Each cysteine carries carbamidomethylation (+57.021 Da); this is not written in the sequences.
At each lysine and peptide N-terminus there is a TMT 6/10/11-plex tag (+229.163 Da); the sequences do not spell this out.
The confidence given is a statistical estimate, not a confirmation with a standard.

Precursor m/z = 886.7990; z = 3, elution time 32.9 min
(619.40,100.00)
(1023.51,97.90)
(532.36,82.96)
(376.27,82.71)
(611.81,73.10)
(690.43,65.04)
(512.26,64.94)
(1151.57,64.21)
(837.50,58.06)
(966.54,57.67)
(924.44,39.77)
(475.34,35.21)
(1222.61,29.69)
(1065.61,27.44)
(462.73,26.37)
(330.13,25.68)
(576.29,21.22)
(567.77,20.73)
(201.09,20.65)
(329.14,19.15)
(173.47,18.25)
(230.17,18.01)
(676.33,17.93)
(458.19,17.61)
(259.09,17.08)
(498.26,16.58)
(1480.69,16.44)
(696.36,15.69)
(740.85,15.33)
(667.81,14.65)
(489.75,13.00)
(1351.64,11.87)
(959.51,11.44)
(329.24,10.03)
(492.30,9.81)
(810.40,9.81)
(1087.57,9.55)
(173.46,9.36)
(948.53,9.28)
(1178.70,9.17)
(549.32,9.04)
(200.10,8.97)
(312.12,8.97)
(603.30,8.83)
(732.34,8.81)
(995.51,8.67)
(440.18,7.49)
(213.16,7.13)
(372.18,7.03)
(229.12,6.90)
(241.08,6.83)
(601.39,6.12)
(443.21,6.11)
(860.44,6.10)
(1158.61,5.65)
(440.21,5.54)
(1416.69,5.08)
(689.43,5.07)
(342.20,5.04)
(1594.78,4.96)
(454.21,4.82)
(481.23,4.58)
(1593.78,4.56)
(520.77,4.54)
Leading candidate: VYGM[Oxidation]NNVQAEELVEFASGVK - 99%
Modifications: oxidation on M4
Elemental formula: C112[13C]8H190N26[15N]2O37S
Calculated monoisotopic mass: 2657.3776 Da
Matched intensity: 75%
Measured neutral mass: 2657.375 Da
Explained peaks: 376.27 [y1] | 475.34 [y2] | 532.36 [y3] | 619.40 [y4] | 690.43 [y5] | 837.50 [y6] | 966.54 [y7] | 1065.61 [y8] | 1178.70 [y9] | 329.24 [b1] | 492.30 [b2] | 549.32 [b3] | 696.36 [b4] | 810.40 [b5] | 924.44 [b6] | 1023.51 [b7] | 1151.57 [b8] | 1222.61 [b9] | 1351.64 [b10] | 1480.69 [b11] | 1593.78 [b12] | 601.39 [y4-H2O] | 948.53 [y7-H2O] | 860.44 [b6-CH4SO] | 959.51 [b7-CH4SO] | 1087.57 [b8-CH4SO] | 1158.61 [b9-CH4SO] | 1416.69 [b11-CH4SO] | 995.51 [a7] | 200.10 [int QA] | 201.09 [int AE] | 213.16 [int LV] | 229.12 [int VE] | 241.08 [int EE-H2O] | 259.09 [int EE] | 312.12 [int AEE-H2O] | 329.14 [int QAE] | 330.13 [int AEE] | 342.20 [int ELV] | 372.18 [int EEL] | 443.21 [int AEEL] | 458.19 [int QAEE] | 230.17 [intact tag] | 1594.78 [b12 13C]

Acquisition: Organism(s): Thermochaetoides thermophila. Experimental condition: strain: CGMCC 3.17990; material: mycelium; medium: CCM medium; time: 3 days growth; temperature: 30, 50 and 55 °C mixed in one TMT set; fraction: 1. Enzyme used for proteolysis: trypsin. Instrument: Q Exactive Plus; fragmentation: HCD.